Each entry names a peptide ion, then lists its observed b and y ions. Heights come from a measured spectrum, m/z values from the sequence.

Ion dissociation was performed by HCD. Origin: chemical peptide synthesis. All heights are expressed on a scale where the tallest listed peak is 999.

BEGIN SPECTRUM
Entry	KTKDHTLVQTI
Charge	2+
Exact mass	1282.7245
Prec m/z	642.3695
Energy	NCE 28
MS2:
132.102 | 250 "y1"
233.150 | 943 "y2"
361.208 | 445 "y3"
462.269 | 345 "b8++"
526.298 | 876 "b9++"
576.822 | 853 "b10++"
610.331 | 280 "b5"
824.462 | 409 "b7"
923.531 | 999 "b8"
1051.589 | 662 "b9"
END SPECTRUM

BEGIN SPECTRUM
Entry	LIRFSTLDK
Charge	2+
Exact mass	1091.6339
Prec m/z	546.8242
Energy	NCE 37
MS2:
147.113 | 918 "y1"
227.175 | 77 "b2"
262.140 | 795 "y2"
375.224 | 88 "y3"
383.277 | 229 "b3"
476.271 | 34 "y4"
490.282 | 32 "y8++"
530.345 | 54 "b4"
563.304 | 27 "y5"
617.377 | 163 "b5"
710.372 | 71 "y6"
718.425 | 769 "b6"
831.509 | 344 "b7"
866.473 | 84 "y7"
946.536 | 999 "b8"
979.557 | 41 "y8"
END SPECTRUM

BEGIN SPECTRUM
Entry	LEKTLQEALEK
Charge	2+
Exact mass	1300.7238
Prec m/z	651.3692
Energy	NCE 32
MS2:
147.113 | 333 "y1"
243.134 | 333 "b2"
276.155 | 193 "y2"
371.229 | 123 "b3"
389.239 | 132 "y3"
457.253 | 43 "b8++"
460.277 | 146 "y4"
472.277 | 131 "b4"
530.306 | 999 "y9++"
585.361 | 51 "b5"
589.319 | 160 "y5"
594.827 | 279 "y10++"
717.378 | 241 "y6"
830.462 | 439 "y7"
842.462 | 57 "b7"
913.499 | 214 "b8"
931.509 | 993 "y8"
1026.583 | 72 "b9"
1059.604 | 407 "y9"
1155.626 | 69 "b10"
1188.647 | 71 "y10"
END SPECTRUM

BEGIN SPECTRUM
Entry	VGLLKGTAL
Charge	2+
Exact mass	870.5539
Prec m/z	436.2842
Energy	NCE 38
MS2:
132.102 | 746 "y1"
157.097 | 420 "b2"
203.139 | 215 "y2"
270.181 | 365 "b3"
304.187 | 22 "y3"
361.208 | 30 "y4"
383.265 | 39 "b4"
489.303 | 999 "y5"
511.360 | 25 "b5"
568.382 | 58 "b6"
602.387 | 430 "y6"
669.429 | 60 "b7"
715.471 | 66 "y7"
740.466 | 43 "b8"
772.493 | 257 "y8"
END SPECTRUM

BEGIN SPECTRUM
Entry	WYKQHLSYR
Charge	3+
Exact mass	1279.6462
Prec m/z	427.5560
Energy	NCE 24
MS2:
175.119 | 18 "y1"
269.653 | 17 "y4++"
338.182 | 129 "y2"
350.150 | 11 "b2"
372.185 | 60 "b5++"
402.212 | 164 "y6++"
425.214 | 486 "y3"
428.727 | 46 "b6++"
466.259 | 449 "y7++"
538.298 | 266 "y4"
547.791 | 999 "y8++"
675.357 | 189 "y5"
743.362 | 50 "b5"
803.416 | 169 "y6"
END SPECTRUM

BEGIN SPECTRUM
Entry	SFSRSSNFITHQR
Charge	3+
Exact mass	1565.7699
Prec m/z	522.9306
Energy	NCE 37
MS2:
175.119 | 224 "y1"
220.622 | 95 "y3++"
235.108 | 44 "b2"
271.146 | 112 "y4++"
303.178 | 156 "y2"
327.688 | 35 "y5++"
440.236 | 256 "y3"
457.212 | 24 "b8++"
478.241 | 46 "b4"
541.284 | 999 "y4"
565.273 | 14 "b5"
652.305 | 63 "b6"
654.368 | 230 "y5"
666.842 | 193 "y11++"
740.376 | 43 "y12++"
766.348 | 578 "b7"
801.437 | 60 "y6"
913.416 | 313 "b8"
1026.500 | 28 "b9"
1089.544 | 19 "y9"
END SPECTRUM

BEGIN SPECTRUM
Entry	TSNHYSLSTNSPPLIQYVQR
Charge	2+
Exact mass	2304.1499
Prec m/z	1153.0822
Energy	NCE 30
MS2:
175.119 | 116 "y1"
303.178 | 112 "y2"
402.246 | 120 "y3"
440.189 | 496 "b4"
565.309 | 130 "y4"
603.252 | 569 "b5"
690.284 | 256 "b6"
693.368 | 331 "y5"
803.368 | 299 "b7"
1001.997 | 82 "b18++"
1002.021 | 82 "y17++"
1016.589 | 127 "y8"
1113.641 | 999 "y9"
1192.523 | 231 "b11"
1200.674 | 279 "y10"
1314.716 | 146 "y11"
1415.764 | 132 "y12"
1502.796 | 486 "y13"
1702.912 | 131 "y15"
END SPECTRUM

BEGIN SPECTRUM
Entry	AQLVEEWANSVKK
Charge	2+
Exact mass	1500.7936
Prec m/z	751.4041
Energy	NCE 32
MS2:
147.113 | 143 "y1"
200.103 | 999 "b2"
275.208 | 95 "y2"
313.187 | 504 "b3"
412.255 | 78 "b4"
461.308 | 48 "y4"
541.298 | 25 "b5"
575.351 | 104 "y5"
646.388 | 118 "y6"
651.856 | 106 "y11++"
832.468 | 247 "y7"
961.510 | 287 "y8"
1090.553 | 563 "y9"
1189.621 | 443 "y10"
1302.705 | 311 "y11"
END SPECTRUM

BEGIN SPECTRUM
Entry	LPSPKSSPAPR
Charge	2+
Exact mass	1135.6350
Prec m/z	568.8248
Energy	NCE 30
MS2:
175.119 | 62 "y1"
211.144 | 226 "b2"
272.172 | 20 "y2"
298.176 | 196 "b3"
371.714 | 98 "y7++"
420.240 | 698 "y8++"
440.262 | 120 "y4"
463.756 | 583 "y9++"
512.283 | 999 "y10++"
523.324 | 13 "b5"
527.294 | 120 "y5"
614.326 | 375 "y6"
697.388 | 15 "b7"
742.421 | 111 "y7"
839.473 | 611 "y8"
865.478 | 38 "b9"
926.505 | 492 "y9"
1023.558 | 95 "y10"
END SPECTRUM

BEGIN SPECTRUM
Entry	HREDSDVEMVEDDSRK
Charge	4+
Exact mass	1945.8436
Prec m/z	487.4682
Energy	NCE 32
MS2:
147.113 | 45 "y1"
147.587 | 4 "b2++"
169.096 | 5 "y4+++"
195.627 | 32 "y3++"
212.109 | 5 "b3++"
253.140 | 40 "y4++"
269.622 | 77 "b4++"
294.167 | 8 "b2"
303.214 | 7 "y2"
310.654 | 51 "y5++"
313.138 | 4 "b5++"
323.474 | 5 "b8+++"
370.652 | 366 "b6++"
375.175 | 38 "y6++"
390.246 | 181 "y3"
420.186 | 262 "b7++"
424.709 | 29 "y7++"
484.707 | 999 "b8++"
490.229 | 26 "y8++"
505.273 | 116 "y4"
538.237 | 15 "b4"
550.227 | 228 "b9++"
554.751 | 27 "y9++"
599.761 | 15 "b10++"
620.300 | 237 "y5"
625.269 | 8 "b5"
661.798 | 5 "y11++"
664.283 | 4 "b11++"
705.314 | 9 "y12++"
740.296 | 131 "b6"
749.342 | 336 "y6"
839.364 | 72 "b7"
848.411 | 72 "y7"
968.407 | 224 "b8"
979.451 | 18 "y8"
1099.447 | 41 "b9"
1108.494 | 5 "y9"
END SPECTRUM

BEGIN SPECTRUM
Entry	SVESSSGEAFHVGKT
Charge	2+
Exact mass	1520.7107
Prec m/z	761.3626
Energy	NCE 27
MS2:
187.108 | 999 "b2"
305.182 | 467 "y3"
316.150 | 439 "b3"
403.182 | 107 "b4"
404.250 | 333 "y4"
541.309 | 401 "y5"
603.791 | 176 "y12++"
668.312 | 510 "y13++"
688.378 | 204 "y6"
701.833 | 127 "b14++"
759.415 | 228 "y7"
945.479 | 428 "y9"
1032.511 | 616 "y10"
1118.475 | 244 "b11"
1119.543 | 402 "y11"
1206.575 | 519 "y12"
1217.543 | 301 "b12"
1335.618 | 346 "y13"
END SPECTRUM

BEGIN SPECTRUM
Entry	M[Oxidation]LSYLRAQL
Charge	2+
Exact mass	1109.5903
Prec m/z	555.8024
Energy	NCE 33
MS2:
132.102 | 46 "y1"
260.160 | 14 "y2"
261.127 | 229 "b2"
348.159 | 59 "b3"
390.707 | 7 "b6++"
425.743 | 8 "y7++"
426.226 | 6 "b7++"
490.255 | 9 "b8++"
600.383 | 173 "y5"
763.446 | 310 "y6"
780.407 | 19 "b6"
850.478 | 999 "y7"
963.562 | 140 "y8"
979.503 | 11 "b8"
END SPECTRUM